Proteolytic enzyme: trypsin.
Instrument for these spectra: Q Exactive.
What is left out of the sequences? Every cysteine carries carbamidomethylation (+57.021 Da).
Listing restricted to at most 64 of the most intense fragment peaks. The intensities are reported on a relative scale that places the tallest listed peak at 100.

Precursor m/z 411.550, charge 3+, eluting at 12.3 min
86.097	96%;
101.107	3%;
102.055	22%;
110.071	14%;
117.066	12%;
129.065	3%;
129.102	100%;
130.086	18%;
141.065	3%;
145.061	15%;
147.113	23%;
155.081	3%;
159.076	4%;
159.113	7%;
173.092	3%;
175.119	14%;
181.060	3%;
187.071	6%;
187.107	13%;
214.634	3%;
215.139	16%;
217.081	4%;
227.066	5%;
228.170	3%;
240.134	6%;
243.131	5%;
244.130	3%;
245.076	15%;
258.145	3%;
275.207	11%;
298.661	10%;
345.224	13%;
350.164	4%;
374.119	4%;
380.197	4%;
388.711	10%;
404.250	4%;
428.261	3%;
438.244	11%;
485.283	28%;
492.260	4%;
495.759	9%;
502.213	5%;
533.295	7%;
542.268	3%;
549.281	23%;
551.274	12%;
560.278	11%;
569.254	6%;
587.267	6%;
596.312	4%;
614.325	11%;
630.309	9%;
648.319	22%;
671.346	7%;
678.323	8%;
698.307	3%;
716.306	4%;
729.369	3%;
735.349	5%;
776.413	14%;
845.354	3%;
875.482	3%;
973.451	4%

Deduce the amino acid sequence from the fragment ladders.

The precursor ion at m/z 411.550 carries charge 3+, so its neutral mass is 1231.628 Da.

We read the y series from the C-terminus, starting from water plus a proton (19.018):
y1 147.113: +128.095 = K
y2 275.207: +128.094 = K
y3 404.250: +129.043 = E
y4 533.295: +129.045 = E
y5 648.319: +115.024 = D
y6 776.413: +128.094 = K
y7 875.482: +99.069 = V
Delta mass, final y ion to intact peptide (MH+): 357.15 = a gap that this step does not resolve

These steps get as far as <357.15>VKDEEKK, leaving the gaps open.

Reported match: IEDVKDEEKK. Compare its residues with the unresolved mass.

Gap 357.15 -> IED (357.154)
Whole peptide: calculated 1231.630 Da, measured 1231.628.

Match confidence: 99%
Peak assignments: 86.097 = Imm-L/I; 101.107 = Imm-K; 102.055 = Imm-E; 129.102 = y1-H2O; 130.086 = y1-NH3; 147.113 = y1; 215.139 = a2; 217.081 = internal ED-CO; 227.066 = internal ED-H2O; 228.170 = internal VK; 243.131 = b2; 244.130 = internal KD; 245.076 = internal ED; 258.145 = y4-H2O++; 275.207 = y2; 374.119 = internal DEE; 380.197 = y6-NH3++; 388.711 = y6++; 404.250 = y3; 438.244 = y7++; 495.759 = y8++; 502.213 = internal KDEE; 533.295 = y4; 551.274 = y9-H2O++; 560.278 = y9++; 630.309 = y5-H2O; 648.319 = y5; 776.413 = y6; 875.482 = y7
Likely also present: SGEGM[Oxidation]GIR (2+, m/z 411.69): 145.061 = b2; 175.119 = y1; 345.224 = y3; 492.260 = y4; 549.281 = y5; 678.323 = y6; 735.349 = y7